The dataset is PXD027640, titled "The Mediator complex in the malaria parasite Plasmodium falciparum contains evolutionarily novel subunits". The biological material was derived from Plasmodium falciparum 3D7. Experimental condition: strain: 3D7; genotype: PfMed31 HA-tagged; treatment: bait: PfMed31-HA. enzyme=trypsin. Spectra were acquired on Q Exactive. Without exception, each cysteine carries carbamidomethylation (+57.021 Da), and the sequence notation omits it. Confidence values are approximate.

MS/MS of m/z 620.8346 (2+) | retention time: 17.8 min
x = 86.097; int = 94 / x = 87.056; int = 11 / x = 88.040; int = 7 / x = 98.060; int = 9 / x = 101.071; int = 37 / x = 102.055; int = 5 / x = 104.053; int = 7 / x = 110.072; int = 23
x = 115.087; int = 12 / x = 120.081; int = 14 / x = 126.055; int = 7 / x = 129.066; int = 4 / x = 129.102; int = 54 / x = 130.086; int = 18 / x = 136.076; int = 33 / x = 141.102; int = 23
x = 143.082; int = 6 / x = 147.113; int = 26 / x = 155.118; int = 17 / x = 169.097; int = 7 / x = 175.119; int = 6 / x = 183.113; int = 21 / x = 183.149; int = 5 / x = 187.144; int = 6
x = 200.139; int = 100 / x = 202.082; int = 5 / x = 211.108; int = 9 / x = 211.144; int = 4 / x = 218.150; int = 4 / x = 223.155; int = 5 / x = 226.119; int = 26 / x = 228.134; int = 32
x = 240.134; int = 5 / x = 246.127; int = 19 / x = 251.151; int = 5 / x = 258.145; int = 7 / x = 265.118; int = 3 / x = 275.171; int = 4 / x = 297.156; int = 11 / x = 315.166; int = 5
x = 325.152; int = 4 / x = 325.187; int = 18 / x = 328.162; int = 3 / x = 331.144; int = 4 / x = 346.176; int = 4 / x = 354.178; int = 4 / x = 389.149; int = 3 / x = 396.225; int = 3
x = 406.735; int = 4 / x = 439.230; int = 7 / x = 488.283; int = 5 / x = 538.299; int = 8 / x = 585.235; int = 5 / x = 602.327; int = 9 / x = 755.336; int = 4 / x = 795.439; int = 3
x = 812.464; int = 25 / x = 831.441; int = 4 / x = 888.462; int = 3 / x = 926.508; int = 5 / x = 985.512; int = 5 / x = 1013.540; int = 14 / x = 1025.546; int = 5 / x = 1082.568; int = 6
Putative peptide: NISNPLNNVQK
Conf.: firm
Chemical formula: C52H89N17O18
Theoretical neutral mass: 1239.6571 Da
Precursor mass error: -2.0 ppm
Share of listed intensity explained: 61%
Backbone bonds with an ion: 7 of 10
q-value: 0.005
Order taken from the database: N1-I2, P5-L6, N8-V9
Interpreted peaks: 86.097 L/I immonium; 87.056 a1; 101.071 Q immonium; 129.102 y1-18; 130.086 y1-17; 147.113 y1; 183.149 int. PL-28; 200.139 a2; 202.082 int. SN; 211.108 b2-17; 211.144 int. PL; 228.134 b2; 258.145 y2-17; 275.171 y2; 297.156 b3-18; 315.166 b3; 325.187 int. NPL; 328.162 int. NNV; 406.735 y7^2; 439.230 int. NPLN; 488.283 y4; 538.299 int. PLNNV; 602.327 y5; 795.439 y7-17; 812.464 y7; 926.508 y8; 1013.540 y9